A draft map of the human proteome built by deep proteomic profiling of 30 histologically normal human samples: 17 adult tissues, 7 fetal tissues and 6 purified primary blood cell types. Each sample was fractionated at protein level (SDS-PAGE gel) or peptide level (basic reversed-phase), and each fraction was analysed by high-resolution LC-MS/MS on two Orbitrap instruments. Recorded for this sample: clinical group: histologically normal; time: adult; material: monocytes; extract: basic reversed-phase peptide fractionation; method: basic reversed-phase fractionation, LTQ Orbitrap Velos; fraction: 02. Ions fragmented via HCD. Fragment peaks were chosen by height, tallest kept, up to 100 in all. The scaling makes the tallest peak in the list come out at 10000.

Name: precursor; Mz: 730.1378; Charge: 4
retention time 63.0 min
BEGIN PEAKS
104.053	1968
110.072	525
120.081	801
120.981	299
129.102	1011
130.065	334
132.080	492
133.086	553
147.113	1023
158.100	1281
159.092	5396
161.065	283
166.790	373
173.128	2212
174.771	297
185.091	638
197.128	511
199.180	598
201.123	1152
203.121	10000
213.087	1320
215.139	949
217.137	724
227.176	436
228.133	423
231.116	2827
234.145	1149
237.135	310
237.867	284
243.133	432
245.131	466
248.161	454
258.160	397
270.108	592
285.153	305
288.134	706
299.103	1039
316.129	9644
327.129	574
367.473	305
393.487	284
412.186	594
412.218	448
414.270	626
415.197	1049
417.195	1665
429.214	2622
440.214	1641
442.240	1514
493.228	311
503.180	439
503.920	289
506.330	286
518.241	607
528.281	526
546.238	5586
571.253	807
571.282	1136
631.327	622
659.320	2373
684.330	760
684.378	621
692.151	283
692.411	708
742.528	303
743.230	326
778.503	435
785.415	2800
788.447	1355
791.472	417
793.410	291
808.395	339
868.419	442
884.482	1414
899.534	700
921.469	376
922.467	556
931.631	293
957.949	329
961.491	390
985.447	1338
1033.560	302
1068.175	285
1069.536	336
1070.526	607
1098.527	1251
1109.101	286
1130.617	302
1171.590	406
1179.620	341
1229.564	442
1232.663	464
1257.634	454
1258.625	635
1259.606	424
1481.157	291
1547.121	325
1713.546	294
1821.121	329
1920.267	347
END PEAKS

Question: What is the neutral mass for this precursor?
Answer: 2916.522 Da, where the mass equals 4 times (m/z − 1.00728).

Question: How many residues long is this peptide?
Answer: It has 26 residues.

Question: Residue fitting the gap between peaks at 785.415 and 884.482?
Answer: Between the peaks lies a gap of 99.067, matching valine (V), for which the residue mass is 99.068.

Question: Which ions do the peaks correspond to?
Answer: 147.11 -> y1, 248.16 -> y2, 442.24 -> y4, 571.28 -> y5, 785.42 -> y7, 884.48 -> y8, 788.45 -> y14++, 231.12 -> b2, 417.20 -> b3, 546.24 -> b4, 659.32 -> b5, 985.45 -> b9, 1098.53 -> b10, 1229.56 -> b11, 129.10 -> y1-H2O, 203.12 -> a2, 518.24 -> a4, 631.33 -> a5, 1070.53 -> a10, 173.13 -> internal VT-CO, 185.09 -> internal PD-CO, 197.13 -> internal PV, 201.12 -> internal VT, 213.09 -> internal PD, 215.14 -> internal TL, 217.14 -> internal LM-CO, 228.13 -> internal GGL, 243.13 -> internal EI, 245.13 -> internal LM, 270.11 -> internal PDG, 288.13 -> internal WE-CO, 316.13 -> internal WE, 327.13 -> internal PDGG, 415.20 -> internal VWE, 429.21 -> internal WEI, 440.21 -> internal PDGGL, 528.28 -> internal VWEI, 571.25 -> internal PDGGLM, 692.41 -> internal PLREPV, 104.05 -> immonium M, 110.07 -> immonium H, 159.09 -> immonium W

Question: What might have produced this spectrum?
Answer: MVWEIPDGGLMLPLREPVVTLEGHTK - 0.99

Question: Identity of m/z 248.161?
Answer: The signal at m/z 248.161 corresponds to y2, namely the last 2 residues (TK), charge 1+.

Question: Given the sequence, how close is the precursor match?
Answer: The computed m/z is 730.1383; the error is therefore -0.7 ppm.